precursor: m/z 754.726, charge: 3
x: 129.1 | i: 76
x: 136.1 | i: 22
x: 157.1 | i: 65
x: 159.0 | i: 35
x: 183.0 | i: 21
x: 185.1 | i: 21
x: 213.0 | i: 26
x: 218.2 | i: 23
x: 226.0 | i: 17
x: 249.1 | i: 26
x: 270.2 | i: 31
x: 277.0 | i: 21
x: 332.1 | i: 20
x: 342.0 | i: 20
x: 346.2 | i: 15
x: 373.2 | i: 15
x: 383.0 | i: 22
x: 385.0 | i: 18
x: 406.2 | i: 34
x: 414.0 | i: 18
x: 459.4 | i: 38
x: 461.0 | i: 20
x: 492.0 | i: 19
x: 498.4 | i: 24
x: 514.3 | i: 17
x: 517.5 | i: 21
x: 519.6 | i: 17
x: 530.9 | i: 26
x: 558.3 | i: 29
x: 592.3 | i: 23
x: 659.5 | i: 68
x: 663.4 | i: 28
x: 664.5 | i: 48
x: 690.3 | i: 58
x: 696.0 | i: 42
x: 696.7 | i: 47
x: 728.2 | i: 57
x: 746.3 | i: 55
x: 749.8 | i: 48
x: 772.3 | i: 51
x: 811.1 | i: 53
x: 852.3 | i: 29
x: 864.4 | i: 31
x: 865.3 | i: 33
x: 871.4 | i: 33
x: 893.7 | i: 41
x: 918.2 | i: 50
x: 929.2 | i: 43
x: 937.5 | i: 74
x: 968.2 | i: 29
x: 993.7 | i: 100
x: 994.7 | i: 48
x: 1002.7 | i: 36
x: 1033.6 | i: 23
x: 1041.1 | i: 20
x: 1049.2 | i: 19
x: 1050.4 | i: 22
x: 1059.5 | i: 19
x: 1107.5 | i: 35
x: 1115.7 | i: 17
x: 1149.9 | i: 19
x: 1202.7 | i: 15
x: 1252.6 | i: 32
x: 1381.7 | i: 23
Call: M[Oxidation]EEEIRQQSDEVLTVIKAK (99%)
Mods: oxidation on M1
Theoretical neutral mass: 2261.1573 Da
Intensity explained: 34%
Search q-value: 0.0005
Residues whose order the peaks leave open: M1-E2, I5-Q8, D10-E11, T14-V15, A18-K19
Interpreted peaks:
ion	m/z
y17++	993.7
y1-H2O+	129.1
y6+	659.5
y7+	772.3
b11++	696.7
y16++	929.2
y4+	459.4
b3+	406.2
y8+	871.4
y15++	864.4
y5+ or y10++	558.3
a2+	249.1
b8++	530.9
y2+	218.2
b2+	277.0
y9-H2O++	492.0
y10+	1115.7
y11+	1202.7
y3+	346.2

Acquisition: Derived from Mus musculus. Recorded for this sample: strain: Swiss; material: brain synaptic membrane fraction; time: postnatal day 15. Digestion: trypsin. Instrument: Orbitrap Fusion, HCD. Fragment masses are of low resolution, good to about 0.5 m/z.